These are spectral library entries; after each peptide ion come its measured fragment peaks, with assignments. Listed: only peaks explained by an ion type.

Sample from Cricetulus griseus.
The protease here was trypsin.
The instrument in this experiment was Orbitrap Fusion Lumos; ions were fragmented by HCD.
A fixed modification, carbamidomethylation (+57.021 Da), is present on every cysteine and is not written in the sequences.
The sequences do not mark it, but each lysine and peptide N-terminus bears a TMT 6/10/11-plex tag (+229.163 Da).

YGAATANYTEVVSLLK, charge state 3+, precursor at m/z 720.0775
BEGIN PEAKS
136.076,"524" = immonium Y
186.087,"65" = AN internal
230.170,"424" = whole tag
231.098,"107" = TE internal
376.277,"930" = y1
489.361,"905" = y2
521.294,"162" = b3
592.330,"410" = b4
602.445,"272" = y3
675.367,"172" = b5-H2O
689.477,"704" = y4
693.378,"560" = b5
746.404,"84" = b6-H2O
764.415,"528" = b6
788.545,"338" = y5
850.464,"66" = a7
878.458,"1000" = b7
887.614,"87" = y6
1013.526,"66" = a8
1041.522,"199" = b8
1124.558,"72" = b9-H2O
1142.569,"93" = b9
1271.612,"212" = b10
END PEAKS
Estimated confidence: near certain, 99%

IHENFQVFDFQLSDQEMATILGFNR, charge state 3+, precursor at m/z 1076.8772
BEGIN PEAKS
120.081,"408" = immonium F
175.119,"264" = y1
230.170,"1000" = whole tag
343.255,"209" = b1
362.204,"243" = b4++
493.254,"159" = y4
499.767,"557" = b6++
549.302,"155" = b7++
606.337,"251" = y5
609.356,"172" = b3
723.399,"192" = b4
870.469,"195" = b5
998.525,"197" = b6
1022.547,"173" = y9
1097.590,"178" = b7
1279.647,"158" = y11
1481.704,"238" = y13
END PEAKS
Estimated confidence: near certain, 99%